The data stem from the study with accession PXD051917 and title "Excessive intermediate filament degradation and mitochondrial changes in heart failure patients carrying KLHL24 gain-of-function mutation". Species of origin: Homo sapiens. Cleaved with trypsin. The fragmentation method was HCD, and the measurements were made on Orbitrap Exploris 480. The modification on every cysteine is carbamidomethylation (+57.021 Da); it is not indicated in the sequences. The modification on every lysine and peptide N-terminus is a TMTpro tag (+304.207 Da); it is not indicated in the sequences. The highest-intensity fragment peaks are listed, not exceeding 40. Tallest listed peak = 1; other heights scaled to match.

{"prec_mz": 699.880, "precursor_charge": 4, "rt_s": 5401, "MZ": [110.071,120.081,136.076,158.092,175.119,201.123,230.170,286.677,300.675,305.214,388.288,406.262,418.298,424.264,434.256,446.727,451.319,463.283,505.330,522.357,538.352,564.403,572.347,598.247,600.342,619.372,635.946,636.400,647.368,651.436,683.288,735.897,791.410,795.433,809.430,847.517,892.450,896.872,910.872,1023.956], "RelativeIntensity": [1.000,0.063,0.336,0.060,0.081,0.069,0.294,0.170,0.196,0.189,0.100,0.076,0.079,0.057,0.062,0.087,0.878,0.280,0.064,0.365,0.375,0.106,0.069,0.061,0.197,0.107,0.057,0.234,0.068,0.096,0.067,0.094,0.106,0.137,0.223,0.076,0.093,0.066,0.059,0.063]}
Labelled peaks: 451.319 [y1], 538.352 [y2], 809.430 [b12^2], 305.214 [cleaved tag], 791.410 [b4], 651.436 [y3], 735.897 [b11^2], 406.262 [a1], 505.330 [a2], 120.081 [immonium F], 434.256 [b1]
Possible sequences:
#1 EVEELQGRPGAFPSETNLSK - fairly confident
Calculated mass: 2795.4951 Da; Matched intensity: 32%; Bond coverage: 7 of 19; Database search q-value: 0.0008; From protein: E3 ubiquitin-protein ligase UBR3 (UBR3, Q6ZT12); Taxon: Homo sapiens; Stretches of unproven order: V2-E4, L5-A11, P13-N17